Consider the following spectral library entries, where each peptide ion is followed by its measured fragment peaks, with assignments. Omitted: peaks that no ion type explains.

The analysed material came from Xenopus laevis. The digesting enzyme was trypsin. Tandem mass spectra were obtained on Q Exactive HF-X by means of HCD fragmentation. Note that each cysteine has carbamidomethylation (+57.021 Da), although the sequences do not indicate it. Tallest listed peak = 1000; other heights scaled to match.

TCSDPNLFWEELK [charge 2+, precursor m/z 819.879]
[
  102.055;299 immonium E
  120.081;303 immonium F
  129.102;437 y1-H2O
  133.043;143 immonium C(cam)
  147.113;305 y1
  159.092;149 immonium W
  234.091;408 a2
  260.197;229 y2
  262.086;1000 b2
  345.085;165 internal CSD-H2O
  349.118;127 b3
  363.097;122 internal CSD
  464.145;213 b4
  472.256;135 internal PNLF
  518.282;229 y4
  704.362;365 y5
  851.431;338 y6
  964.511;222 y7
  1175.611;939 y9
  1290.642;133 y10
  1377.666;341 y11
  1378.673;371 y11 13C
]
Match probability: 99%

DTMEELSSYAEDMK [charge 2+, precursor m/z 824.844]
[
  102.056;74 immonium E
  104.054;927 immonium M
  129.103;342 y1-H2O
  136.076;244 immonium Y
  147.113;231 y1
  189.088;241 a2
  199.072;197 b2-H2O
  201.087;90 internal AE
  215.140;70 internal EL-CO
  217.083;372 b2
  233.096;288 internal TM
  243.135;74 internal EL
  259.094;247 internal EE
  261.092;434 internal ME
  278.154;400 y2
  316.115;95 internal AED
  320.127;82 a3
  330.113;443 b3-H2O
  348.123;122 b3
  362.137;105 internal TME
  390.134;235 internal MEE
  393.181;246 y3
  459.157;79 b4-H2O
  477.166;215 b4
  504.212;74 y4-H2O
  522.224;257 y4
  593.262;340 y5
  606.212;173 b5
  756.326;240 y6
  843.357;390 y7
  912.373;99 y8-H2O
  930.389;1000 y8
  1043.473;443 y9
  1154.499;75 y10-H2O
  1172.515;398 y10
  1301.558;232 y11
]
Match probability: 90%

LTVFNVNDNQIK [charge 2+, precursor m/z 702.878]
[
  101.071;1000 immonium Q
  120.081;461 immonium F
  129.102;264 y1-H2O
  147.113;386 y1
  187.144;433 a2
  197.128;699 b2-H2O
  215.139;562 b2
  296.197;624 b3-H2O
  502.298;326 y4
  731.369;851 y6
  830.436;424 y7
  944.477;922 y8
  1074.515;266 y9-NH3
  1091.547;903 y9
  1190.619;285 y10
]
Match probability: 99%